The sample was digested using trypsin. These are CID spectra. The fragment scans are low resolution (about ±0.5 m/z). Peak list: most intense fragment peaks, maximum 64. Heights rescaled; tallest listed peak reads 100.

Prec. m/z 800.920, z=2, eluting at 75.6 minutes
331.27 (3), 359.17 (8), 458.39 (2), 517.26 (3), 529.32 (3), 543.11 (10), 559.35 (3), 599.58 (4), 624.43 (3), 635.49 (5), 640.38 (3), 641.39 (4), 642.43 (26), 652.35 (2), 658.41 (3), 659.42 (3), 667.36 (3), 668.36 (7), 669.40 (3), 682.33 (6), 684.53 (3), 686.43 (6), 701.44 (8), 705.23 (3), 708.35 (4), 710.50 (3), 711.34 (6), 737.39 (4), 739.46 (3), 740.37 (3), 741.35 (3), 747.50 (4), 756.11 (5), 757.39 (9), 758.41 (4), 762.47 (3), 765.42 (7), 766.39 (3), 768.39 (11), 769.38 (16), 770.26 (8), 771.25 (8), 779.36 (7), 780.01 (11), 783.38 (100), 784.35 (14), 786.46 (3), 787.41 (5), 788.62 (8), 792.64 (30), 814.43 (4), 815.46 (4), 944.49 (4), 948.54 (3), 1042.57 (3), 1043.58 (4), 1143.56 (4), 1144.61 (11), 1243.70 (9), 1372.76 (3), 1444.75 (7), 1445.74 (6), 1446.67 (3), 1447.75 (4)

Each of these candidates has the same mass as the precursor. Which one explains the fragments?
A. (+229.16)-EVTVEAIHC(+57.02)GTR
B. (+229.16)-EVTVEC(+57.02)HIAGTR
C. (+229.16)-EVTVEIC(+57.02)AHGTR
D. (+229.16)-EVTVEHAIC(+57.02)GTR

Final answer: B, (+229.16)-EVTVEC(+57.02)HIAGTR. Matched b and y ions: 8 for A, 11 for B, 9 for C and 8 for D.

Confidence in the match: secure
Marked peaks: 331.27 [a1], 359.17 [b1], 458.39 [b2], 517.26 [y5], 543.11 [b7++], 559.35 [b3], 640.38 [b4-H2O], 658.41 [b4], 769.38 [b5-H2O], 770.26 [b5-H2O isotope], 787.41 [b5], 814.43 [y7], 1042.57 [y9], 1143.56 [y10]